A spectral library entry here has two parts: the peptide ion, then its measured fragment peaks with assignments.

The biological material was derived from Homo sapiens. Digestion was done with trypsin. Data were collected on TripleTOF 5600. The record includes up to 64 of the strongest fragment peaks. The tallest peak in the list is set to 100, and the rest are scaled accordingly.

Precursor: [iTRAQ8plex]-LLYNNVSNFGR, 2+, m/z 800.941
136.077	3	imm. Y
139.088	3	?
141.098	5	?
143.103	4	?
145.103	6	?
147.109	6	?
175.120	4	y1
201.183	9	?
203.181	7	?
205.193	2	?
219.194	4	?
221.197	3	?
232.143	2	y2
304.227	5	?
305.204	5	?
362.174	1	?
379.218	3	?
390.308	6	a1
418.296	29	b1
419.291	4	?
451.316	2	?
474.203	1	?
476.223	2	y4-NH3
493.253	3	y4
531.381	12	b2
556.280	1	?
580.293	5	y5
601.310	1	?
657.317	1	?
666.440	2	a3
694.442	3	b3
695.476	1	?
793.397	3	y7
890.415	2	y8-NH3
907.452	10	y8
922.537	2	b5
1021.596	2	b6
1070.481	9	y9
1070.536	6	?
1071.518	5	?
1165.609	1	?
1183.601	21	y10
1184.716	1	?
1185.582	1	?
1193.603	1	?
1194.566	1	?
1222.666	1	b8
1279.599	1	?
1296.636	10	?
1296.707	16	?
1297.655	19	?
1297.731	3	?
1380.652	2	?
1381.688	3	?
1383.659	1	?
1452.733	1	?
1454.713	1	?
1454.773	4	?
1454.868	2	?
1458.779	2	?
1459.752	1	?
1583.843	4	?
1600.874	100	prec
Conf.: confident

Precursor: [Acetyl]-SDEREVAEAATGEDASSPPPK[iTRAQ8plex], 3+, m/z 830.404
126.056	8	?
143.103	2	?
145.108	2	?
157.098	3	?
159.075	5	?
167.115	3	?
185.095	4	?
187.071	5	int GE
195.112	4	int PP
201.093	5	?
201.183	5	?
219.195	7	?
226.122	2	?
245.083	4	?
270.108	3	int TGE-H2O
274.688	5	y2^2+
282.138	2	?
288.118	2	int TGE
298.163	3	?
302.093	3	?
305.211	4	cleaved tag
323.216	16	y3^2+
341.159	2	?
385.139	3	?
403.148	7	int TGED
415.182	2	b7^2+
450.316	2	?
451.318	17	y1
452.310	3	?
456.166	5	?
474.185	5	?
515.217	3	?
524.297	2	?
527.204	2	?
530.223	2	b4
545.223	3	?
547.377	2	?
548.373	45	y2
601.265	2	b11^2+
627.404	2	?
631.275	2	?
642.233	3	b5-NH3
645.423	37	y3
659.279	3	?
714.354	2	?
730.346	2	?
741.463	3	?
742.474	100	y4
758.338	12	b6
759.302	2	?
856.418	2	?
916.549	5	y6
930.423	2	a8
958.412	16	b8
960.374	2	?
1029.460	13	b9
1072.442	3	?
1072.516	4	?
1100.484	15	b10
1101.541	4	?
1201.543	6	b11
1258.556	2	b12
1387.586	2	b13
1502.639	3	b14
Conf.: confident

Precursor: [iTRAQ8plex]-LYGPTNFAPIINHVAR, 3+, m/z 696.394
110.072	22	imm. H
136.076	34	imm. Y
141.098	35	?
143.103	30	?
145.106	24	?
147.110	19	?
161.111	10	?
169.100	10	?
171.111	12	?
175.117	26	y1
181.100	10	?
183.150	24	?
201.183	60	?
203.186	42	?
205.193	14	?
211.145	24	?
215.126	14	?
219.193	22	?
221.196	28	?
223.200	9	?
227.104	10	?
227.173	9	?
228.137	12	?
235.083	10	?
237.138	9	?
238.121	12	?
246.154	9	y2
252.105	10	?
256.129	9	int GPT
269.125	14	?
295.142	9	?
304.225	12	?
305.211	31	cleaved tag
312.170	9	?
313.149	9	int PTN
323.217	14	?
324.234	9	?
351.188	9	?
352.172	13	?
374.227	9	?
390.312	10	?
404.276	23	?
418.294	63	b1
440.276	17	?
451.321	54	?
460.293	9	?
482.287	12	y4
535.325	12	?
564.401	12	?
575.351	13	?
581.355	60	b2
596.329	23	y5
638.381	42	b3
661.413	9	?
678.448	9	?
709.406	32	y6
710.430	9	?
791.531	12	?
818.458	12	b5-H2O
822.529	10	?
919.553	100	y8
950.517	46	b6
1132.596	14	?
1168.570	9	?
Conf.: confident

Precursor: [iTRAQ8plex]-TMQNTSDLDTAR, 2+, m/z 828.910
145.100	2	?
158.095	3	y1-NH3
175.120	7	y1
201.184	5	?
219.192	3	?
220.191	2	?
229.125	2	?
305.214	2	cleaved tag
329.193	2	y3-H2O
347.207	18	y3
348.217	2	?
362.235	4	?
388.239	5	?
406.251	5	?
420.230	1	?
509.297	1	a2
510.304	1	?
511.190	1	?
519.284	2	b2-H2O
529.184	1	?
537.305	3	b2
575.313	12	y5
665.365	2	b3
673.325	1	y6-NH3
777.354	1	?
779.429	2	?
878.413	3	y8
906.450	1	?
975.434	2	y9-NH3
992.462	5	y9
993.502	3	?
1065.490	1	b7-NH3
1082.525	6	b7
1083.564	1	?
1120.525	2	y10
1236.529	2	?
1237.502	1	?
1251.571	11	y11
1252.550	3	?
1310.618	8	b9
1310.704	2	?
1335.597	1	?
1352.614	11	?
1352.712	2	?
1420.610	2	?
1512.683	3	?
1513.745	1	?
1516.752	1	?
1612.802	1	?
1638.816	5	?
1656.801	100	?
Conf.: confident

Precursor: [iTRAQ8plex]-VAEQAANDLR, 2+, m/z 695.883
136.076	8	?
139.088	7	?
141.096	6	?
143.104	15	?
145.104	16	?
175.120	12	y1
186.094	8	?
201.185	20	?
203.186	10	?
205.192	7	?
219.189	21	?
223.199	7	?
233.130	5	?
271.189	6	?
288.205	28	y2
304.226	5	?
305.216	17	cleaved tag
362.232	8	?
404.282	19	b1
418.305	6	?
451.312	41	?
452.283	6	?
468.262	7	?
475.319	5	b2
490.229	4	?
491.270	4	?
516.303	6	?
550.382	14	?
605.316	10	?
659.364	5	?
663.927	16	?
674.414	4	?
679.427	8	?
686.842	5	?
732.420	4	b4
768.871	4	?
784.318	3	?
818.460	3	?
838.438	3	?
849.424	3	?
861.452	3	?
874.485	3	b6
917.437	3	?
974.488	7	?
987.486	11	y9
1021.605	3	?
1022.649	4	?
1085.639	4	?
1086.553	33	?
1087.579	15	?
1087.638	8	?
1103.568	9	b8
1104.551	4	?
1152.543	4	?
1170.645	4	?
1173.689	3	?
1212.695	2	?
1229.656	2	?
1232.642	2	?
1245.671	2	?
1247.690	3	?
1248.656	5	?
1249.674	2	?
1390.769	100	prec
Conf.: confident

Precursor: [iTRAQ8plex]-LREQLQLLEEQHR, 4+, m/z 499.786
101.071	24	imm. Q
102.055	12	imm. E
110.071	95	imm. H
129.065	10	?
138.060	10	?
141.094	22	?
143.104	21	?
145.104	25	?
147.111	28	?
156.077	10	?
157.098	10	?
158.091	21	y1-NH3
159.099	11	?
175.118	88	y1
201.181	47	?
203.185	17	?
205.188	10	?
219.192	27	?
221.106	19	?
243.132	16	?
248.113	13	?
249.097	14	?
252.144	10	?
271.179	13	?
288.204	11	?
304.223	13	?
305.208	46	?
312.176	24	y2
352.225	10	b3^2+
397.770	10	?
402.253	17	?
404.279	22	?
418.301	12	b1
440.237	36	y3
451.317	28	?
452.274	22	?
460.289	42	?
467.734	43	?
468.249	34	?
521.300	16	?
522.825	22	?
536.325	14	?
536.824	81	b6^2+
537.334	39	?
539.309	21	?
551.272	13	y4-H2O
559.357	28	?
569.283	60	y4
576.339	11	?
660.432	10	?
680.315	22	y5-H2O
698.323	89	y5
805.412	20	?
811.422	34	?
831.498	100	b4
916.559	16	?
916.588	29	a5
944.581	13	b5
944.585	39	?
961.614	41	?
1047.538	21	?
1072.675	15	?
1118.582	15	?
1185.728	26	b7
Conf.: confident